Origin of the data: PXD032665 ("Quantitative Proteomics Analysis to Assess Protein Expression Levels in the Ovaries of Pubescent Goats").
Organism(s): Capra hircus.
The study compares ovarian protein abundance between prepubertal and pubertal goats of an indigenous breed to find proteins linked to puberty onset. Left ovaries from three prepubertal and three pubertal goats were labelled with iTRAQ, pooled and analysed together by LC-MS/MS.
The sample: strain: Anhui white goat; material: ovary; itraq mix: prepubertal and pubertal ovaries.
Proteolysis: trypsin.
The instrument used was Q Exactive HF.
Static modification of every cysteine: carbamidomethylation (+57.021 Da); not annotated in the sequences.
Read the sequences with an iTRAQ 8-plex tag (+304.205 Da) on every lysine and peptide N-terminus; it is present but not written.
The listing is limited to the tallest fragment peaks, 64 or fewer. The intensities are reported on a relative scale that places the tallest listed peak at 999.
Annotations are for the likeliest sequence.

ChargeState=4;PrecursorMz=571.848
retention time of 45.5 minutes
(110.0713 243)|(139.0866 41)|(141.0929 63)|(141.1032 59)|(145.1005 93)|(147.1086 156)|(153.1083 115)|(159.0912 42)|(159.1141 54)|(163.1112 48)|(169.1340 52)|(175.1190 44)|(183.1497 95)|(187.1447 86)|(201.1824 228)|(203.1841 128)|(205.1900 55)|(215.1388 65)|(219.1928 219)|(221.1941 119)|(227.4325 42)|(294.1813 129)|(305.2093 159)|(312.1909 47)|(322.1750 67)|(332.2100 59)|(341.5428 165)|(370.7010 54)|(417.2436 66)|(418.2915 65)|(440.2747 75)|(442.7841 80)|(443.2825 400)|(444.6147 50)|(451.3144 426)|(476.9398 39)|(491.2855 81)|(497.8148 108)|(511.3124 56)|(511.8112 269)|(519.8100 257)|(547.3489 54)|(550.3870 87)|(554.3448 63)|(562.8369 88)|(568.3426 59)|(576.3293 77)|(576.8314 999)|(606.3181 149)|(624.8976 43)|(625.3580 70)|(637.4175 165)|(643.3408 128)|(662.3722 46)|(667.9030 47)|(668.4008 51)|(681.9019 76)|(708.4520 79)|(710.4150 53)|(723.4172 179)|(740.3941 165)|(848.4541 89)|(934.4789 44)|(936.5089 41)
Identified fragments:
159.0912	imm W
294.1813	internal PLT-H2O
305.2093	intact tag
312.1909	internal PLT
451.3144	y1
491.2855	b1
519.8100	b3^2
550.3870	y2
576.8314	b4^2
606.3181	b2
625.3580	b5^2
637.4175	y3
662.3722	internal DKN
681.9019	b6^2
708.4520	y4
723.4172	b7-H2O^2
Assignment: WDKNPLTLASVK (near certain)
Mods: only the fixed ones
Chemical formula: C84[13C]21H174N25[15N]3O27
Theoretical neutral mass: 2283.3719 Da
Bond coverage: 10 of 11
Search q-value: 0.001